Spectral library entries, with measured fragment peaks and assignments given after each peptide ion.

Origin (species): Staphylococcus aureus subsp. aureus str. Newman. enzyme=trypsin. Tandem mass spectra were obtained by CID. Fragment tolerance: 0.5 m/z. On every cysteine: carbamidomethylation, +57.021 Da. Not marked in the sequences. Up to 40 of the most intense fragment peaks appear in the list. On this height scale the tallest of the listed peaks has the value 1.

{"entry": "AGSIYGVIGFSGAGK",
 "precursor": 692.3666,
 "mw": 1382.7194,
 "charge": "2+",
 "mass": [319.14,403.25,419.33,474.32,492.34,505.44,531.32,549.30,566.35,623.42,630.28,634.46,648.41,660.73,661.46,669.67,674.54,683.15,683.94,735.47,736.48,743.49,761.53,818.40,834.50,835.57,858.85,892.58,899.40,915.19,938.32,963.59,964.68,965.66,972.33,1055.64,1064.67,1065.64,1099.70,1100.66],
 "i": [0.08,0.05,0.06,0.09,0.05,0.05,0.08,0.05,0.11,0.44,0.17,0.05,0.15,0.08,0.05,0.09,0.17,1.00,0.11,0.19,0.42,0.12,0.10,0.07,0.13,0.13,0.08,0.44,0.06,0.08,0.05,0.12,0.05,0.05,0.05,0.30,0.17,0.07,0.09,0.05],
 "ion": ["","","y5","b5-H2O","b5","","b6-H2O","","y6","y7","","","b7","","","","","prec-H2O^2","","","y8","b8-H2O","b8","","","y9","","y10","","","","","","","","y11","","","",""]}
Posterior probability: 0.99